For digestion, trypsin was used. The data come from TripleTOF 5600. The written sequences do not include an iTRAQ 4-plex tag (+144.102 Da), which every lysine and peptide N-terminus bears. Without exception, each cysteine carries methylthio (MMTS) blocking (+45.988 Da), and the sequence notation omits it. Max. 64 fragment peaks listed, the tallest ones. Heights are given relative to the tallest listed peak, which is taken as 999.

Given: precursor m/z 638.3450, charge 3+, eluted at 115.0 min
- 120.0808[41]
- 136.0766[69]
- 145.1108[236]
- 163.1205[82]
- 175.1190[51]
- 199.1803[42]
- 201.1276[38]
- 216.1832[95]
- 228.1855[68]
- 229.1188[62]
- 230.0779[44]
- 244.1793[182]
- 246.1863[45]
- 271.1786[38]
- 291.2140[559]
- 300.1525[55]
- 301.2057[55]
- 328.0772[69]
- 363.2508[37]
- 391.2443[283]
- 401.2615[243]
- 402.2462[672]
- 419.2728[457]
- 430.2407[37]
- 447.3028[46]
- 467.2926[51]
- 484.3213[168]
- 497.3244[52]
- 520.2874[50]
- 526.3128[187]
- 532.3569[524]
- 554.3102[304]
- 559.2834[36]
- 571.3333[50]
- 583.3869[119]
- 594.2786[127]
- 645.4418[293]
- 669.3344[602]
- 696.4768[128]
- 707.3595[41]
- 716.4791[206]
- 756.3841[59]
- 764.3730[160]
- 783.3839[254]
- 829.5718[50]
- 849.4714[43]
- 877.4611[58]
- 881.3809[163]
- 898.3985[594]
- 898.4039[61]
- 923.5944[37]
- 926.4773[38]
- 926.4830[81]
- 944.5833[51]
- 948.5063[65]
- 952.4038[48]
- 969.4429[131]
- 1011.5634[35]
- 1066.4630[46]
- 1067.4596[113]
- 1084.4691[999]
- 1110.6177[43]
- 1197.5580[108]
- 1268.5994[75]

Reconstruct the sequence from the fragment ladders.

The precursor has m/z 638.3450 and charge 3+, which gives a neutral mass of 1912.013 Da.

With water plus a proton (19.018) as the starting point, the y ladder from the C-terminus reads:
y1 291.2140: +272.1962 = K(+144.10)
y2 419.2728: +128.0588 = Q
y3 532.3569: +113.0841 = L/I
y4 645.4418: +113.0849 = L/I
y5 716.4791: +71.0373 = A
y6 829.5718: +113.0927 = L/I
y7 944.5833: +115.0115 = D
Taking the last y ion from MH+ leaves 968.44 = a stretch of undetermined residues

The b series is read from the N-terminus and starts from a proton (1.007):
b1 244.1793: +243.1720 = V with the terminal +144.10
b2 391.2443: +147.0650 = F
b3 554.3102: +163.0659 = Y
b4 669.3344: +115.0242 = D
b5 783.3839: +114.0495 = N
b6 898.4039: +115.0200 = D
b7 969.4429: +71.0390 = A
b8 1084.4691: +115.0262 = D
b9 1197.5580: +113.0889 = L/I
b10 1268.5994: +71.0414 = A

The peptide comes out as VFYDNDADLALIQK, calculated mass 1912.019 Da. Telling L from I takes more than these masses.

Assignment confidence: confident, 99%
Ion assignments:
ion	m/z
Imm-F	120.0808
Imm-Y	136.0766
intact tag	145.1108
a1	216.1832
int(DL)	229.1188
int(DN)	230.0779
b1	244.1793
y1	291.2140
int(ADL)	300.1525
a2	363.2508
b2	391.2443
y2-H2O	401.2615
y2-NH3	402.2462
y2	419.2728
a3	526.3128
y3	532.3569
b3	554.3102
y4	645.4418
b4	669.3344
y5	716.4791
b5	783.3839
y6	829.5718
b6-NH3	881.3809
b6	898.4039
y7	944.5833
b7-NH3	952.4038
b7	969.4429
b8-H2O	1066.4630
b8-NH3	1067.4596
b8	1084.4691
b9	1197.5580
b10	1268.5994